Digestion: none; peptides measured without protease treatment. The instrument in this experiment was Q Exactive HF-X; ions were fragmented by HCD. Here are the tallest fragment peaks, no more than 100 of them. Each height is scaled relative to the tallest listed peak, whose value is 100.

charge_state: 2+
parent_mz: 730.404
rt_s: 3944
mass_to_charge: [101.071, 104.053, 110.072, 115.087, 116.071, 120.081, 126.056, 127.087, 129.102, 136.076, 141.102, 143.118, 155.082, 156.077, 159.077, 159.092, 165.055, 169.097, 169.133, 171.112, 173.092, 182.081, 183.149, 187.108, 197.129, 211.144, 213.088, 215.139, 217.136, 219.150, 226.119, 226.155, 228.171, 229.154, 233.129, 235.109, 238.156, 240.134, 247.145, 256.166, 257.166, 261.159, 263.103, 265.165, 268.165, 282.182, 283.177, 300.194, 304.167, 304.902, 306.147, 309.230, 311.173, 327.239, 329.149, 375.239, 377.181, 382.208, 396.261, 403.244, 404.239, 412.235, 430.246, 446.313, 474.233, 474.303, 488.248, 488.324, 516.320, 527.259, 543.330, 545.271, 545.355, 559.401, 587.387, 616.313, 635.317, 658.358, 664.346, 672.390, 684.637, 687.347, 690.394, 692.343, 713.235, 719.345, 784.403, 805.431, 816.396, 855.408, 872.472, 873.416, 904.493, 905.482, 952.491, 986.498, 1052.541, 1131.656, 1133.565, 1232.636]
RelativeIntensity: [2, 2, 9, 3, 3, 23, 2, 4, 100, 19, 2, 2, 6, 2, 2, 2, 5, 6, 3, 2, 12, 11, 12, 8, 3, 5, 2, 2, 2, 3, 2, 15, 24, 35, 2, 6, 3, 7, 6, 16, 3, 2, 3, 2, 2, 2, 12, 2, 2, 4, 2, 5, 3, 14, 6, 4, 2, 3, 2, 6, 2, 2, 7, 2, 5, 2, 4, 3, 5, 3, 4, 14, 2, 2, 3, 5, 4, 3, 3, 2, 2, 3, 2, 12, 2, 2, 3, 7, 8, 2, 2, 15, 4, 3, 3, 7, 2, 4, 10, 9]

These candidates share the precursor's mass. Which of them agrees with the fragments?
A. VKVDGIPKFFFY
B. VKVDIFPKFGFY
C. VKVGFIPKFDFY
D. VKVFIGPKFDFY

Choice D, VKVFIGPKFDFY.

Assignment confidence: confident
Ion assignments: 120.081 immonium F | 136.076 immonium Y | 182.081 y1 | 211.144 b2-NH3 | 228.171 b2 | 268.165 int. IGP | 283.177 int. GPK | 309.230 b3-H2O | 327.239 b3 | 329.149 y2 | 375.239 int. KVF | 396.261 int. IGPK | 430.246 int. GPKF | 446.313 a4 | 474.303 b4 | 488.248 int. PKFD | 488.324 int. KVFI | 559.401 a5 | 587.387 b5 | 635.317 int. PKFDF | 719.345 y5 | 816.396 y6 | 855.408 y7-H2O | 873.416 y7 | 986.498 y8 | 1131.656 b10 | 1133.565 y9 | 1232.636 y10